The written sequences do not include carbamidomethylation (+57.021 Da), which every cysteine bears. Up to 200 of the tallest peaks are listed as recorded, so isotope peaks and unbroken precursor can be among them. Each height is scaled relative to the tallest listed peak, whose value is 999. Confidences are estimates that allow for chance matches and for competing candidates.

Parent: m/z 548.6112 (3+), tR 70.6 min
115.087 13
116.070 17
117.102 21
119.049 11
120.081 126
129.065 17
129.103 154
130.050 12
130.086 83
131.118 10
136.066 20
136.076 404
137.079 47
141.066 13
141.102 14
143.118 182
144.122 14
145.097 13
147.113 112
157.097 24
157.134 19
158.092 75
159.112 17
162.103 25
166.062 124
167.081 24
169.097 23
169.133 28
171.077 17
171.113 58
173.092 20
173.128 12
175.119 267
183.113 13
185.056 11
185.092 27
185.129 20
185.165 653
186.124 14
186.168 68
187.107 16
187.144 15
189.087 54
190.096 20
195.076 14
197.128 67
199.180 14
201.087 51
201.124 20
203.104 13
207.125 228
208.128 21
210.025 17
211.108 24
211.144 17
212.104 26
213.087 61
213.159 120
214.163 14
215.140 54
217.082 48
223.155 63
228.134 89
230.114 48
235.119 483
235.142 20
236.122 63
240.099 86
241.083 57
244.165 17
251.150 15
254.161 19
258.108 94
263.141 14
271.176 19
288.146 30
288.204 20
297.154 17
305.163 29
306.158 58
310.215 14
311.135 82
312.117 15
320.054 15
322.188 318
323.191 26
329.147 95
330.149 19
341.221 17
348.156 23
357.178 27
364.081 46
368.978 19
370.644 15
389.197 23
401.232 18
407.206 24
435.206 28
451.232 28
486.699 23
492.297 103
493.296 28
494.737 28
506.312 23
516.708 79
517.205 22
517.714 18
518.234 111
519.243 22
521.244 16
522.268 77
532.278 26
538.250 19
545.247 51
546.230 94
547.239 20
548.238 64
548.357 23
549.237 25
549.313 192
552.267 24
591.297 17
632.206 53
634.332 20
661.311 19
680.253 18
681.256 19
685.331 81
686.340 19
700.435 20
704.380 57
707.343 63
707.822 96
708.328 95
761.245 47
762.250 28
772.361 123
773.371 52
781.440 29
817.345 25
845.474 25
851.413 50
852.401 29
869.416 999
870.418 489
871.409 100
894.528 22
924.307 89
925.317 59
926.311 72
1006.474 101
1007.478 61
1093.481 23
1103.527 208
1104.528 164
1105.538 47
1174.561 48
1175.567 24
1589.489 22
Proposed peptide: IVQEAPHPSYAEFR (99%)
Modifications: none | Molecular formula: C75H110N20O22 | Monoisotopic mass: 1642.8104 Da | Mass error: +0.9 ppm | Share of listed intensity explained: 64% | Source protein: heme oxygenase (biliverdin-producing) (HO1, I1JW65) | Location: 133-146 | Observed mass: 1642.812 Da | Order not fixed by the main ion series: I1-V2
Fragment annotation: 869.416 is y7, 185.165 is a2, 870.418 is y7 isotope, 235.119 is int. PH, 136.076 is immonium Y, 322.188 is y2, 175.119 is y1, 207.125 is int. PH-CO, 1103.527 is y9, 1104.528 is y9 isotope, 120.081 is immonium F, 772.361 is y6, 213.159 is b2, 1006.474 is y8, 707.822 is y12-NH3^2, 329.147 is int. QEA, 708.328 is y12-NH3^2 isotope, 258.108 is int. QE, 228.134 is int. VQ, 240.099 is int. QE-H2O, 311.135 is int. QEA-H2O, 685.331 is y5, 522.268 is y4, 158.092 is y1-NH3, 186.168 is a2 isotope, 548.238 is int. PSYAE, 236.122 is int. PH isotope, 1007.478 is y8 isotope, 306.158 is int. APH, 773.371 is y6 isotope, 201.087 is int. EA, 851.413 is y7-H2O, 1174.561 is y10, 230.114 is int. QE-CO, 137.079 is immonium Y isotope, 1105.538 is y9 2nd isotope, 305.163 is y2-NH3, 435.206 is y7^2, 451.232 is y3, 494.737 is y8-H2O^2, 357.178 is int. VQE, 185.092 is int. PS, 323.191 is y2 isotope, 549.237 is int. PSYAE isotope, 552.267 is y9^2, 157.097 is int. PS-CO, 1175.567 is y10 isotope, 167.081 is int. PS-H2O, 169.097 is int. AP, 348.156 is int. PSY, 208.128 is int. PH-CO isotope, 173.092 is int. EA-CO, 686.340 is y5 isotope, 330.149 is int. QEA isotope, 341.221 is b3, 141.102 is int. AP-CO, 214.163 is b2 isotope

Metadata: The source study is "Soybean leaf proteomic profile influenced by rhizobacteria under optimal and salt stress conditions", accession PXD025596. The sample was taken from Glycine max. Conditions of this sample: material: leaf; setting: growth chamber, vermiculite; time: 28 days after planting. Peptides were produced with trypsin as the protease. The mass spectrometer was Q Exactive HF.